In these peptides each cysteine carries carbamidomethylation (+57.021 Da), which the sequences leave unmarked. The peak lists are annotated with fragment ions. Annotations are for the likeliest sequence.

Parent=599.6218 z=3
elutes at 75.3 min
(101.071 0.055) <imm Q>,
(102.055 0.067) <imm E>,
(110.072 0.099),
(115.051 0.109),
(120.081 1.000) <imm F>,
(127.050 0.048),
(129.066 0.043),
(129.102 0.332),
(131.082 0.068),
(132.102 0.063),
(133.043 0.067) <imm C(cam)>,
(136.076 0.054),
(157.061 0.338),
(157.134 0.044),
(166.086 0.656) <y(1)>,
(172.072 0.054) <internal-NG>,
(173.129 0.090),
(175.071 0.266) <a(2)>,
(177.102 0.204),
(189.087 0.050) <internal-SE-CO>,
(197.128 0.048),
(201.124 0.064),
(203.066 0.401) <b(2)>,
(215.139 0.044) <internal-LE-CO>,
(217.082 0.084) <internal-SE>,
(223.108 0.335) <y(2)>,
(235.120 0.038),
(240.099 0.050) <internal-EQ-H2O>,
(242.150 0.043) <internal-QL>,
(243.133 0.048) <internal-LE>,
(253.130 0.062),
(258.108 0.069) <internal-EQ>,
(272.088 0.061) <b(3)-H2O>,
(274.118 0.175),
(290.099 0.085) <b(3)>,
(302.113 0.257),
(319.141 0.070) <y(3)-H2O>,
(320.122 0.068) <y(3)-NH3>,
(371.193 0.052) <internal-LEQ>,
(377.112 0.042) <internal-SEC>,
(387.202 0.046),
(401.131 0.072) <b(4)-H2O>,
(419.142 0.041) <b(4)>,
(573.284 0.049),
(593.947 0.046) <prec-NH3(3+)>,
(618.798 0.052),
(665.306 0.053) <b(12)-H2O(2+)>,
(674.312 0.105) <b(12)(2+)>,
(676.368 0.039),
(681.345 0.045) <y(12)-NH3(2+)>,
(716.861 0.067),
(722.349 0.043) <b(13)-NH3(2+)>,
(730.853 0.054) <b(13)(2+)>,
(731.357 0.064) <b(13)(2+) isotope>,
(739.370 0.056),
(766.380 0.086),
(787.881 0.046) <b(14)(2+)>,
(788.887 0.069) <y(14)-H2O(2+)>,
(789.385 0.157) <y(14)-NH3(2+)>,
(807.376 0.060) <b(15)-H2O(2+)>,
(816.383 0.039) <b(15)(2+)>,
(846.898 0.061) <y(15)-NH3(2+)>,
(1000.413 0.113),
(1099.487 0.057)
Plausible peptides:
#1 SDSECAKKALEQLNGF 0.90
Modified residues: only the fixed ones | Matched intensity: 63% | Cleavages seen: 7 of 15 | Species: Homo sapiens | Neutral mass: 1795.844 Da | Order not fixed by the main ion series: S1-D2, C5-Q12

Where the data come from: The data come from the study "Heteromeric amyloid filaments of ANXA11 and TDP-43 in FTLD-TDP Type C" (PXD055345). The sample comes from Homo sapiens. Conditions of this sample: material: prefrontal cortex, sarkosyl-insoluble filament extract; clinical group: FTLD-TDP type C; extract: sarkosyl-insoluble, chymotrypsin digest; fraction: 3. Proteins were cut into peptides with chymotrypsin. Setup: Q Exactive Plus, HCD.